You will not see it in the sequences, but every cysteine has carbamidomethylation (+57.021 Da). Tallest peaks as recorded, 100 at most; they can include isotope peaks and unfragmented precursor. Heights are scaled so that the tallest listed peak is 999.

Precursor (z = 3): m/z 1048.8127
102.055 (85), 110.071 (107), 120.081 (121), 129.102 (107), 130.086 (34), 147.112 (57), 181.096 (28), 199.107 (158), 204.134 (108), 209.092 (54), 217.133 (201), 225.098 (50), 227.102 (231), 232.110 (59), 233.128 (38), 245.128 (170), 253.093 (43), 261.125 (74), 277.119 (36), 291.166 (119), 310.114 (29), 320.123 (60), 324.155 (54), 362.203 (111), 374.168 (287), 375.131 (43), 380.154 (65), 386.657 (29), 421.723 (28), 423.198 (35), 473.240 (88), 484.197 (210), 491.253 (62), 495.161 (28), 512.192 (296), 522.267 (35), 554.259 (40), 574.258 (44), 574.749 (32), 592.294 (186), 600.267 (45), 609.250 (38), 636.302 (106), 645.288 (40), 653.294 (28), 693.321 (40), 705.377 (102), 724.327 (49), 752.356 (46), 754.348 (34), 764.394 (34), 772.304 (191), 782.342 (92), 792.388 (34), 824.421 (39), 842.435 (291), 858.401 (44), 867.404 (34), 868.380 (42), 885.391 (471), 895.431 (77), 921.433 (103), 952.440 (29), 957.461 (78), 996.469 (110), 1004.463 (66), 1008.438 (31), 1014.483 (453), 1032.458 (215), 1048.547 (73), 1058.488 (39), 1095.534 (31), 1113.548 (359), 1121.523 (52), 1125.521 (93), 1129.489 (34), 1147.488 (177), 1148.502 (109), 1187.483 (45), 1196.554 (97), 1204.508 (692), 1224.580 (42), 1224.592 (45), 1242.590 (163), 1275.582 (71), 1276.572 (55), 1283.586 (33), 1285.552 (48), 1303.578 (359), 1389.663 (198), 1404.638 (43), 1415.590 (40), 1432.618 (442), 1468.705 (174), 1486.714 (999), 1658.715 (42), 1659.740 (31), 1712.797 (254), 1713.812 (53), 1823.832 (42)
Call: CVDHPYLFDGVEPEPFEVGDHLTEASGK (confidence 99%)
Mods: only the fixed ones
Formula: C140H202N34O47S
Intensity explained: 86%
Bonds covered: 23 of 27
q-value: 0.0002
Neutral mass: 3143.416 Da
Order not fixed by the main ion series: C1-D3, P13-E14, T23-E24
Peak identities:
- imm E, 102.055
- imm H, 110.071
- imm F, 120.081
- y1-H2O, 129.102
- y1-NH3, 130.086
- y1, 147.112
- int(EP-CO), 199.107
- y2, 204.134
- int(EP-H2O), 209.092
- int(PF-CO), 217.133
- int(DH-CO), 225.098
- int(EP), 227.102
- a2, 232.110
- int(PY-CO), 233.128
- int(PF), 245.128
- int(DH), 253.093
- int(PY), 261.125
- int(FE), 277.119
- y3, 291.166
- int(GDH), 310.114
- int(FDG), 320.123
- int(PEP), 324.155
- y4, 362.203
- int(EPF), 374.168
- b3, 375.131
- b6 2+, 386.657
- y8 2+, 421.723
- int(GDHL), 423.198
- y5-H2O, 473.240
- a4, 484.197
- b4, 512.192
- y6, 592.294
- int(PEPFE), 600.267
- b5, 609.250
- int(PYLFD), 636.302
- int(PFEVGD), 645.288
- int(PYLFDG), 693.321
- y7, 705.377
- b6, 772.304
- y8-H2O, 824.421
- y8, 842.435
- b7, 885.391
- y17 2+, 921.433
- y9, 957.461
- y10-H2O, 996.469
- a8, 1004.463
- y10, 1014.483
- b8, 1032.458
- y11-H2O, 1095.534
- y11, 1113.548
- y21-H2O 2+, 1121.523
- b9, 1147.488
- b10, 1204.508
- y12-H2O, 1224.580
- y12, 1242.590
- a11, 1275.582
- b11-H2O, 1285.552
- b11, 1303.578
- y13, 1389.663
- b12, 1432.618
- y14-H2O, 1468.705
- y14, 1486.714
- b14, 1658.715
- y16, 1712.797
- y16 M+1, 1713.812
- y17-H2O, 1823.832

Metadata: Cleavage enzyme: trypsin. Measured on Orbitrap Fusion Lumos.